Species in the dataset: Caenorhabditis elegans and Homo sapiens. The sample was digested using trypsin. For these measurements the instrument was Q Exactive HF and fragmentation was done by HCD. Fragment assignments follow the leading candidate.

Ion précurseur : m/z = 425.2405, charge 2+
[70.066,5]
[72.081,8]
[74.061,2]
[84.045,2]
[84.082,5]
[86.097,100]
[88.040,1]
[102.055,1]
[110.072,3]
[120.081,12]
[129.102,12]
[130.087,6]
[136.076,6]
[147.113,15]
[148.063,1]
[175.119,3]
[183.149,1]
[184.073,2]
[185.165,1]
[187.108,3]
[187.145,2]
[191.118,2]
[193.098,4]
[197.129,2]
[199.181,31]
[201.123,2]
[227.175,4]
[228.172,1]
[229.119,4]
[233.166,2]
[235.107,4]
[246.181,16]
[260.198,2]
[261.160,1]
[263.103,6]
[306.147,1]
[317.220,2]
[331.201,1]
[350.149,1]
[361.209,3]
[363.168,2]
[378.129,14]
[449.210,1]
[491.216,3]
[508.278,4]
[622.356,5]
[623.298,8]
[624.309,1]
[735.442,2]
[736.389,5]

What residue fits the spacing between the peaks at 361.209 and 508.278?
Measured gap 147.069 versus residue mass 147.068: a match to phenylalanine (F).

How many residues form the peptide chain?
Length: 7 residues.

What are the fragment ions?
y1 = 147.113; y2 = 246.181; y3 = 361.209; y4 = 508.278; y5 = 623.298; y6 = 736.389; b2 = 227.175; y1-H2O = 129.102; y1-NH3 = 130.087; y2-H2O = 228.172; a2 = 199.181; internal LD-CO = 201.123; internal LD = 229.119; internal DF-CO = 235.107; internal DF = 263.103; internal DFD = 378.129; internal LDFD = 491.216; V immonium = 72.081; K-NH3 immonium = 84.082; L/I immonium = 86.097; D immonium = 88.040; F immonium = 120.081

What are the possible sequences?
LLDFDVK
Conf.: 99%
Other candidates: none in contention

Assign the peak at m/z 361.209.
Assignment for m/z 361.209: y3, i.e. the last 3 residues (DVK), charge 1+.

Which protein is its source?
HECT-type E3 ubiquitin transferase (eel-1, U4PBY0, Caenorhabditis elegans), residues 3796 to 3802.